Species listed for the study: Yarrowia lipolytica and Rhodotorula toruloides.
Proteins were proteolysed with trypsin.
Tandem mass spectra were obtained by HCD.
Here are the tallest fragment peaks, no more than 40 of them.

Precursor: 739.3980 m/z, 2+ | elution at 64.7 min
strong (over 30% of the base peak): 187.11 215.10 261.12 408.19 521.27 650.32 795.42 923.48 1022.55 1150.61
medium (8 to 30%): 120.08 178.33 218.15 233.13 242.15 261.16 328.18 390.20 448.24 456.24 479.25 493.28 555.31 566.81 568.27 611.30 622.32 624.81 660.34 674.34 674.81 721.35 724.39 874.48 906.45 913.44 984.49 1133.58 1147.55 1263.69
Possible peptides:
1. DVLQVQAIYTEAK - 0.99
Modifications: none | Intensity explained: 50% | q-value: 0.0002 | From protein: BY PROTMAP: gi|472588275|gb|EMS25747.1| kinetochore protein Nuf2 [Rhodosporidium toruloides NP11] gi|647396061|emb|CDR38083.1| RHTO0S03e03180g1_1 [Rhodosporidium toruloides] (FGENESH: predicted gene_8.164, A0A0K3CHM5) | Position in protein: 186-198
Peak annotations: 1022.55 y9; 923.48 y8; 187.11 a2; 1150.61 y10; 215.10 b2; 795.42 y7; 242.15 internal LQ; 611.30 y5; 328.18 b3; 456.24 b4; 906.45 y8-NH3; 724.39 y6; 1133.58 y10-NH3; 566.81 y10-H2O^2; 555.31 b5; 1263.69 y11; 448.24 y4; 218.15 y2